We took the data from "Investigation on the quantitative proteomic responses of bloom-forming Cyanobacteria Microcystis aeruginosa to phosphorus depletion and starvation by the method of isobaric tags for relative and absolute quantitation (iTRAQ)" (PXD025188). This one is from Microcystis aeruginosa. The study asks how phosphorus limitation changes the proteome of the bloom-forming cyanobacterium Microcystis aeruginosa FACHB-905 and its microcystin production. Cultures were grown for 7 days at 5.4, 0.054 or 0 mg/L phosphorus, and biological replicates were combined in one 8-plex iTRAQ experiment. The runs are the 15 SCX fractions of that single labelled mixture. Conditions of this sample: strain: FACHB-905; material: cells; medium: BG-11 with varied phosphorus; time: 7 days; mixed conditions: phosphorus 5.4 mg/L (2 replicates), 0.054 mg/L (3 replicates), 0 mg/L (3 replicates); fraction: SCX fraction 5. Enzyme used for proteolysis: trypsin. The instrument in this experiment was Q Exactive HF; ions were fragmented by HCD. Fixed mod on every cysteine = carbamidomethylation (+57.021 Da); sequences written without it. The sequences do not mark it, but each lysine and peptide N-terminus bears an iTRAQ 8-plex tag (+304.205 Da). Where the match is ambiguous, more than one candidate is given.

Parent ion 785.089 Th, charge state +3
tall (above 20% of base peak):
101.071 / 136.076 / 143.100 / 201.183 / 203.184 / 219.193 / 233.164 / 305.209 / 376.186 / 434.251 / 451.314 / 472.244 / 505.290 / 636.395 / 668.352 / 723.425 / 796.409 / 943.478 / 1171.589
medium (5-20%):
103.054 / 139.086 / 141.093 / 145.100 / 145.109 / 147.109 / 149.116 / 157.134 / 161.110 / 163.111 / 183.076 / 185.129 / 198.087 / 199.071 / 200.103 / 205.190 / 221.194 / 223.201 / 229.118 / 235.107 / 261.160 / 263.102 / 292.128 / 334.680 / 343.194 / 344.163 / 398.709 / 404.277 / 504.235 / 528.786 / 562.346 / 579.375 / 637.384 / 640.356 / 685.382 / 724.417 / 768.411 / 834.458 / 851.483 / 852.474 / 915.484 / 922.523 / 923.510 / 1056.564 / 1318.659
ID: EAYQFIDFLAQSGQK (0.99)
Modified residues: only the fixed ones
Formula: C94[13C]14H165N25[15N]2O31
Calculated mass: 2352.2575 Da
Intensity explained: 65%
Backbone bonds with an ion: 14 of 14
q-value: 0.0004
Precursor neutral mass: 2352.245 Da
Stretches of unproven order: none
Peak annotations:
* 796.409 = b4+
* 1171.589 = b7+
* 451.314 = y1+
* 943.478 = b5+
* 505.290 = b2+
* 434.251 = b1+
* 668.352 = b3+
* 136.076 = immonium Y
* 723.425 = y4+
* 376.186 = internal FID
* 636.395 = y3+
* 101.071 = immonium Q
* 233.164 = internal FI-CO
* 305.209 = cleaved tag
* 235.107 = internal AY
* 261.160 = internal FI
* 1318.659 = b8+
* 1056.564 = b6+
* 229.118 = internal ID
* 834.458 = y5-NH3+
* 263.102 = internal DF
* 922.523 = y6+
* 562.346 = y2-NH3+
* 200.103 = internal AQ
* 640.356 = a3+
* 915.484 = a5+
* 292.128 = internal YQ
* 185.129 = internal LA
* 768.411 = a4+
* 851.483 = y5+
* 579.375 = y2+
* 157.134 = internal LA-CO